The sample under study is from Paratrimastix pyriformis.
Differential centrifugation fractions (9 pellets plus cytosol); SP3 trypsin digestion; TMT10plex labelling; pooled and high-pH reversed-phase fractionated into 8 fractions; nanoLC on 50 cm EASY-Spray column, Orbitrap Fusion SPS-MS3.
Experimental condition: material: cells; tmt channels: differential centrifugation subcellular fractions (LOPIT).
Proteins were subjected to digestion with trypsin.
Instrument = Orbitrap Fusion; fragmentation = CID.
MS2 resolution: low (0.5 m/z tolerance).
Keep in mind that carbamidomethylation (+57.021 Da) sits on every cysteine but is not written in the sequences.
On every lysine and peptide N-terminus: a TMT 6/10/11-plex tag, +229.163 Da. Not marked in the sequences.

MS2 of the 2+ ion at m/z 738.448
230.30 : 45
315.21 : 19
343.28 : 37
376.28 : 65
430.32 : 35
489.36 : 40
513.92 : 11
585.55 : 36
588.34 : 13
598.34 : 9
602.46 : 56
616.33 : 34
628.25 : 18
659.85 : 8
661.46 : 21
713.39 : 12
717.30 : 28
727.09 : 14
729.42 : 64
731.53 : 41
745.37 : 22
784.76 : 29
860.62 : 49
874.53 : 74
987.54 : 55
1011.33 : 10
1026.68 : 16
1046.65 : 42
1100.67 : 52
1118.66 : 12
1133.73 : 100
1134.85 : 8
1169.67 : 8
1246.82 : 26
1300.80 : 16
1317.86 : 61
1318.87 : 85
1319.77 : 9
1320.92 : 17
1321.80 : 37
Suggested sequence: LSWEELLK, probability 99%
Chemical formula: C64[13C]8H116N12[15N]2O18
Calculated mass: 1474.8801 Da
Organism: Paratrimastix pyriformis
Precursor neutral mass: 1474.881 Da
Residues whose order the peaks leave open: none
Labelled peaks: a(1) (315.21), b(1) (343.28), y(1) (376.28), b(2) (430.32), y(2) (489.36), a(3) (588.34), b(3)-H2O (598.34), y(3) (602.46), b(3) (616.33), precursor-H2O++ (729.42), y(4) (731.53), b(4) (745.37), y(5) (860.62), b(5) (874.53), b(6) (987.54), y(6) (1046.65), b(7) (1100.67), y(7) (1133.73), y(7) M+1 (1134.85)